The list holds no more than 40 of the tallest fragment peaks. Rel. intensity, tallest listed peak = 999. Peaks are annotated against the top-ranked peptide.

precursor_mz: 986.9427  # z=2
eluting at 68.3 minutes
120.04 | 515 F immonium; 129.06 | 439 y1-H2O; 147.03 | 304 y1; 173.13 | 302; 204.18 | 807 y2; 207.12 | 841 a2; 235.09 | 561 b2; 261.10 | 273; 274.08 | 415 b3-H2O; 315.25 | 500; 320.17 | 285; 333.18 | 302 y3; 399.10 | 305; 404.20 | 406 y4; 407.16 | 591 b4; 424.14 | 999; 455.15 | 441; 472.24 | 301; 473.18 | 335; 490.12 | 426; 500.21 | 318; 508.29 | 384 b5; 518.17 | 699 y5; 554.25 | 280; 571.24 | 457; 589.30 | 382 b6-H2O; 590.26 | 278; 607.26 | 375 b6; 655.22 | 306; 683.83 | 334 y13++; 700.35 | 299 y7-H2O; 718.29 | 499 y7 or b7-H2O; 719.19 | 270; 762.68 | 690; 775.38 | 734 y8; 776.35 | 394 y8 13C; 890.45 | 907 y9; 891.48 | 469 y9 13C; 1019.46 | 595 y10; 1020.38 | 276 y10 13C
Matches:
1. SFGDTVEAFEN(deam)GSLNAEGK | 0.95
Calculated monoisotopic mass: 1971.8698 Da
Mass error: +0.5 ppm
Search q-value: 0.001
Observed mass: 1971.871 Da

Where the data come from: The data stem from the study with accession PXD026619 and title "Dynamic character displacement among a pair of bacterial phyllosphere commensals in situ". Species in the dataset: Rhizobium sp. Leaf68 and Sphingomonas sp. Leaf257. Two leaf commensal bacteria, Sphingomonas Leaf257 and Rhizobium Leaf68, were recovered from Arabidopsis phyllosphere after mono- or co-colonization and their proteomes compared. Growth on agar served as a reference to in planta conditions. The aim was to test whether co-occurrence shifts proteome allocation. Peptides were produced with trypsin as the protease. Run on Orbitrap Fusion, fragmented with HCD. Fragments were measured at unit resolution, so match them within 0.5 m/z.